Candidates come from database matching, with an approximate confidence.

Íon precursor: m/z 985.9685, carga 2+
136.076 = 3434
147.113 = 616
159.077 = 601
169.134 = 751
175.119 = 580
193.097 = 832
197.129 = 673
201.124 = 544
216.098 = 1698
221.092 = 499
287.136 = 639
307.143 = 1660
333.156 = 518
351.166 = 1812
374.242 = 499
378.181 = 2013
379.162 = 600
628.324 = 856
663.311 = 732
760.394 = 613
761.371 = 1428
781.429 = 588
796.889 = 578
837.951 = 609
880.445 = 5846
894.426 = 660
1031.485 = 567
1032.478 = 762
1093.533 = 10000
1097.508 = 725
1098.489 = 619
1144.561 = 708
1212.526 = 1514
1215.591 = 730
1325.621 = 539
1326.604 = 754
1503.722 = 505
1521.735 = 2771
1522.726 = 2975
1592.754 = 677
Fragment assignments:
y1 +K: 147.113
y2 +C[+57.0215]: 307.143
y3 +A: 378.181
y5 +HI: 628.324
y9: 1097.508
y10 +D: 1212.526
y11 +L: 1325.621
y11^2: 663.311
y13 +PV: 1521.735
y13^2: 761.371
y14^2 +A: 796.889
b2 +SA: 159.077
b3 +G: 216.098
b4 +Y: 379.162
y13-H2O: 1503.722
a4: 351.166
Imm-Y: 136.076
y13 13C: 1522.726
Leading candidate: SAGYAPVLDC[+57.0215]HTAHIAC[+57.0215]K
How sure: 99%
Mods: carbamidomethylation on C10 and carbamidomethylation on C17
Molecular formula: C84H131N25O26S2
Explained intensity: 47%
Cleavages seen: 11 of 17

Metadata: The sample was taken from Homo sapiens. Peptide fragmentation: HCD.